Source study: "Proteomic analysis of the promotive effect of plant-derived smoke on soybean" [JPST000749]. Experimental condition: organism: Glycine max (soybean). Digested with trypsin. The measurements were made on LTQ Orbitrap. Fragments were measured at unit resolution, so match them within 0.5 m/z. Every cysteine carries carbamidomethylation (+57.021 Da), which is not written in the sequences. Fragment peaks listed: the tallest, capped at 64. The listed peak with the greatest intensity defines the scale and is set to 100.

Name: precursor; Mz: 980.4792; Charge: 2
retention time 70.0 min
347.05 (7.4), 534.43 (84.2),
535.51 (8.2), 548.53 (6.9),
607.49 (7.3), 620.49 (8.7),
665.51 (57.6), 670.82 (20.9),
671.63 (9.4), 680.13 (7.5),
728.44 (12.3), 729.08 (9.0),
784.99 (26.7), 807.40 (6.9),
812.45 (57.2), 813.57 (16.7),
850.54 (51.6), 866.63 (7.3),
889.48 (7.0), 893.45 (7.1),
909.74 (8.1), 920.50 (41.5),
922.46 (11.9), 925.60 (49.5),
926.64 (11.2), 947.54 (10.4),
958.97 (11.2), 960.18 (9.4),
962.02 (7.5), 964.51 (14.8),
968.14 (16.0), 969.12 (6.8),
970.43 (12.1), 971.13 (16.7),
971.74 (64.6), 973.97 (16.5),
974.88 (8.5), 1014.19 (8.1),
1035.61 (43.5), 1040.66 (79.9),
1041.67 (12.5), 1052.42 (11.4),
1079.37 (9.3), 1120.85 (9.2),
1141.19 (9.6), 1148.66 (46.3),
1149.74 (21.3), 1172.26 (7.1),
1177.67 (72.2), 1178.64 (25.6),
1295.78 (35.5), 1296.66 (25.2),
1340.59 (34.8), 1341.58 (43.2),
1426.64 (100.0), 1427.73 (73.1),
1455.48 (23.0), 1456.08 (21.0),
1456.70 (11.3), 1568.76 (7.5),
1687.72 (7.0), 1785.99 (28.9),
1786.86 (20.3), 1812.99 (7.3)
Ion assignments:
534.43  y4+
665.51  y5+
812.45  y6+
925.60  y7+
1040.66  y8+
1177.67  y9+
1340.59  y10+
670.82  y10++
728.44  y11++
1568.76  y12+
784.99  y12++
850.54  y13++
620.49  b5+
920.50  b7+
1035.61  b8+
1148.66  b9+
1295.78  b10+
1426.64  b11+
1785.99  b14+
893.45  b14++
971.74  parent-H2O++
535.51  y4+ M+1
813.57  y6+ M+1
926.64  y7+ M+1
1041.67  y8+ M+1
1149.74  b9+ M+1
1178.64  y9+ M+1
1296.66  b10+ M+1
1427.73  b11+ M+1
1786.86  b14+ M+1
Best candidate: LFMLDYHDIFMPYVR
Conf.: 99%
Modified residues: none; Chemical formula: C94H134N20O22S2; Calculated monoisotopic mass: 1958.9423 Da; Matched intensity: 75%; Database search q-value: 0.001; Order not fixed by the main ion series: L1-F2, P12-V14